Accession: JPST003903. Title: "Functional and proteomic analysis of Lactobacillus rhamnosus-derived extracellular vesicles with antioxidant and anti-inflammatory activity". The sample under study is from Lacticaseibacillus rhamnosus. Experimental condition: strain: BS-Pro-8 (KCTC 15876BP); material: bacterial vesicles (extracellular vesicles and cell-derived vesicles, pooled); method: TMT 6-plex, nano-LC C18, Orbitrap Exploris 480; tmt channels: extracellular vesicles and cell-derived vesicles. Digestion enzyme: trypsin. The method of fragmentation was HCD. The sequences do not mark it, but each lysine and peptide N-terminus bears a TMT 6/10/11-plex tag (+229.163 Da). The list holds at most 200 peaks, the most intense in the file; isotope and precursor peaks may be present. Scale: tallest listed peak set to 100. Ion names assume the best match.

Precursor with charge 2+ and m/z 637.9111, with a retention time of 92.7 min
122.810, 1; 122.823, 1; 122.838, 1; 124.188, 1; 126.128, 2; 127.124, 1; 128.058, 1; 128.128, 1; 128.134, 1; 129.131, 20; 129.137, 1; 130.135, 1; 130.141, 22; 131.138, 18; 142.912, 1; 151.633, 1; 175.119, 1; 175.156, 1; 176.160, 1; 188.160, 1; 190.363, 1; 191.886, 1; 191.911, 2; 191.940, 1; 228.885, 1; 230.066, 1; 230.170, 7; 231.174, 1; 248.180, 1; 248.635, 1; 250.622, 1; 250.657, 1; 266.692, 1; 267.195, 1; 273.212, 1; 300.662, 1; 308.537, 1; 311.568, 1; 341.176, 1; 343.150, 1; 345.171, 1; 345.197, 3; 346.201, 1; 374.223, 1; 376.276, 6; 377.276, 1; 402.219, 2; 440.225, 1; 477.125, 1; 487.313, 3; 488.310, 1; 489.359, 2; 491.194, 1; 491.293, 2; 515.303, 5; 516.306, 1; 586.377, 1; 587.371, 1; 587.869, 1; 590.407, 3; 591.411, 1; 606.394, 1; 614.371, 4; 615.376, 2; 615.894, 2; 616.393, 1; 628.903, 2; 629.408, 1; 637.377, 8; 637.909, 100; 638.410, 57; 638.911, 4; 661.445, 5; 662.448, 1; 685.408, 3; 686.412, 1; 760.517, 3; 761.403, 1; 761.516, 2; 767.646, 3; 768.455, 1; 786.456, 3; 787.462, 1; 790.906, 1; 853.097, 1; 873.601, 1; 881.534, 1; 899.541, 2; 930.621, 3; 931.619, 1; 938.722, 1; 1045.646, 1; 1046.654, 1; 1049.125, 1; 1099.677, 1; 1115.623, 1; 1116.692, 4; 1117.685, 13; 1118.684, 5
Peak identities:
126.128	reporter
127.124	reporter
128.128	reporter
128.134	reporter
129.131	reporter
129.137	reporter
130.135	reporter
130.141	reporter
131.138	reporter
230.170	intact tag
231.174	intact tag M+1
345.197	b1
346.201	b1 M+1
374.223	a2
376.276	y1
377.276	y1 M+1
402.219	b2
487.313	a3
489.359	y2
515.303	b3
516.306	b3 M+1
586.377	a4
590.407	y3
591.411	y3 M+1
614.371	b4
615.376	b4 M+1
628.903	precursor-H2O^2+
629.408	precursor-H2O^2+ M+1
637.909	precursor^2+
638.410	precursor^2+ M+1
638.911	precursor^2+ M+2
661.445	y4
662.448	y4 M+1
685.408	b5
686.412	b5 M+1
760.517	y5
761.516	y5 M+1
786.456	b6
787.462	b6 M+1
873.601	y6
881.534	b7-H2O
899.541	b7
930.621	y7
931.619	y7 M+1
Likeliest peptide: N[+0.9840]GLVATIK - 99%
Molecular formula: C52[13C]8H105N11[15N]2O16 | Calculated monoisotopic mass: 1273.8011 Da | Mass error: +5.1 ppm | Share of listed intensity explained: 81% | Bond coverage: 7 of 7 | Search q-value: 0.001 | Neutral mass: 1273.808 Da